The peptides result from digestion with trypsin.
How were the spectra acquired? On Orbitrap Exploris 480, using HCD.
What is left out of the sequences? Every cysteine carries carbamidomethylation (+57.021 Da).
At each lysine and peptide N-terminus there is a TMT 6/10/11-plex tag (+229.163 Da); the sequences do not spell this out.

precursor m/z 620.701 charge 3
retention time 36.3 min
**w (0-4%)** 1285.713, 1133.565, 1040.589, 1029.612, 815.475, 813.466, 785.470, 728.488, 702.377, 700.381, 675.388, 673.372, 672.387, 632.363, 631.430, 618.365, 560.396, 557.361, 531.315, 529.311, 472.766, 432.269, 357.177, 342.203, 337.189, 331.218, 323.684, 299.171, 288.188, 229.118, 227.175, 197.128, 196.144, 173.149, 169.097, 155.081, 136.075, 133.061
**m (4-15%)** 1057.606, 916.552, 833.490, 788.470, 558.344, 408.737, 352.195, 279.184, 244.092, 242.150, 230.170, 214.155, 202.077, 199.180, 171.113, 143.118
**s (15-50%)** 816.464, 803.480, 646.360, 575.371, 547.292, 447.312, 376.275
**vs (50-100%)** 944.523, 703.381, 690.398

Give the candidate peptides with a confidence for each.
TTDVGLQIIDQAK, confident

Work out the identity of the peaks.
143.118,GL-28 internal
171.113,GL internal
199.180,II-28 internal
214.155,LQ-28 internal
227.175,II internal
229.118,ID internal
230.170,tag ion
242.150,LQ internal
244.092,DQ internal
288.188,y3^2+
299.171,GLQ internal
331.218,b1
337.189,y4-17^2+
342.203,IID internal
357.177,IDQ internal
376.275,y1
432.269,b2
447.312,y2
547.292,b3
557.361,y3-18
558.344,y3-17
575.371,y3
618.365,a4
646.360,b4
672.387,y4-18
673.372,y4-17
675.388,a5
690.398,y4
703.381,b5
785.470,y5-18
788.470,a6
803.480,y5
816.464,b6
944.523,b7
1029.612,a8
1040.589,b8-17
1057.606,b8
1285.713,b10

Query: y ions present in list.
y1, y2, y3, y4 and y5.

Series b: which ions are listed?
b1, b2, b3, b4, b5, b6, b7, b8 and b10.

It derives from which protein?
LysR family transcriptional regulator (EG352_13535, A0A1Z3W5J5, Chryseobacterium indologenes), residues 57 to 69; the same sequence is also encoded elsewhere (other genes: 3).